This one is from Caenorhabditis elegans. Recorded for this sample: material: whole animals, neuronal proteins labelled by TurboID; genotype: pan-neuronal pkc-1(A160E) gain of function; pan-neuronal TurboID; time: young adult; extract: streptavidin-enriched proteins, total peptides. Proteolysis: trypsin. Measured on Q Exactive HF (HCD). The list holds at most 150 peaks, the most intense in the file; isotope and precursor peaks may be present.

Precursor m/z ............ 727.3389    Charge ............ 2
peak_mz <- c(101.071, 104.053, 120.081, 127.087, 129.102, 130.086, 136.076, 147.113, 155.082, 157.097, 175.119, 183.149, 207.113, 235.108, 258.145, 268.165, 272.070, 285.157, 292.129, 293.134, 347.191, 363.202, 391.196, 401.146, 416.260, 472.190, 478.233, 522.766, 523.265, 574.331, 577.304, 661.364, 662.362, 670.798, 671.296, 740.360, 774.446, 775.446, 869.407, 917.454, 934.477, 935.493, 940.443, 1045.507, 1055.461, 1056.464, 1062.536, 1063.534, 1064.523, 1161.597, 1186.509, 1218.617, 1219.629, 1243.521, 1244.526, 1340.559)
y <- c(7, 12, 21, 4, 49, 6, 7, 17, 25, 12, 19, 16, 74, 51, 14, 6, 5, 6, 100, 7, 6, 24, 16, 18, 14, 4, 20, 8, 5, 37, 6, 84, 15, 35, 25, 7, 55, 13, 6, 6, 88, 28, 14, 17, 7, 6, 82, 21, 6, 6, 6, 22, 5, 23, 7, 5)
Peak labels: y1-H2O at 129.102; y12++ at 670.798; y12++ M+1 at 671.296; y11 at 1243.521; y4 at 478.233; y1 at 147.113; a2 at 183.149; y2-H2O at 258.145; y8 at 940.443; imm M at 104.053; y11 M+1 at 1244.526; imm Y at 136.076; y6 at 740.360; y9 at 1055.461; b3 at 268.165; y7 at 869.407; y10 at 1186.509; y9 M+1 at 1056.464; y3 at 347.191; y1-NH3 at 130.086; y5 at 577.304; y12 at 1340.559
Peptide call: LPGMDAEYVMAEK (confident, 99%)
Formula: C63H100N14O21S2
Intensity explained: 25%
Bonds covered: 11 of 12
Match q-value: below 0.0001
Probably co-isolated: SFGVQC[Carbamidomethyl]LSGTGALR [z=2] - y1 at 175.119; b2 at 235.108; b3 at 292.129; b4 at 391.196; y4 at 416.260; y6 at 574.331; y7 at 661.364; y8 at 774.446; y9 at 934.477; y10 at 1062.536; y11 at 1161.597; y12 at 1218.617